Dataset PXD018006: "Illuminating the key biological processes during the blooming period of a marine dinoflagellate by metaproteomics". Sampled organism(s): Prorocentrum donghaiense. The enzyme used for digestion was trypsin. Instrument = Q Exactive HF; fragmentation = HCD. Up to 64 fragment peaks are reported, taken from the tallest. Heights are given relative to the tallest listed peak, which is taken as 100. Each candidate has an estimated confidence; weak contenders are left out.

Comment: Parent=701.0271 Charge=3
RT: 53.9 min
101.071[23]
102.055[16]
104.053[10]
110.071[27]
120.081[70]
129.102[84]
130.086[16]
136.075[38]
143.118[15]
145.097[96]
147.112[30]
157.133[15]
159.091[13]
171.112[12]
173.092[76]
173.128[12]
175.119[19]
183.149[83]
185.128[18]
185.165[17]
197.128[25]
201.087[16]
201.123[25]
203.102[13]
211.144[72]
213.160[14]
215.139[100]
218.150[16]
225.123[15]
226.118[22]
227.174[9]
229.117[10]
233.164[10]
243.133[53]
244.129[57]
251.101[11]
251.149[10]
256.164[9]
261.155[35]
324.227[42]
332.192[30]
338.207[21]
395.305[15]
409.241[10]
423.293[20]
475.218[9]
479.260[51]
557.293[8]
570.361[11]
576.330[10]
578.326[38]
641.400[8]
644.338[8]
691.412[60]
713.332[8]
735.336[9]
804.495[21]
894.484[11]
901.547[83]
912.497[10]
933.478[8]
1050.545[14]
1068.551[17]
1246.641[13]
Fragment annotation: a2 145.097, y1-H2O 129.102, b2 173.092, b3 244.129, y1 147.112, Imm-H 110.071, y2-NH3 201.123, b3-H2O 226.118, y1-NH3 130.086, Imm-E 102.055, y2 218.150, y12 1246.641, y6 576.330, Imm-M 104.053, y9 933.478
Rank 1: TAAVMMLHAEIDELSASIAK
Posterior probability: 0.90
Modified residues: none; Elemental formula: C90H153N23O30S2; Intensity explained: 29%; Backbone bonds with an ion: 7 of 19; Order not fixed by the main ion series: T1-A2, V4-H8, A9-I11, D12-L14, S15-I18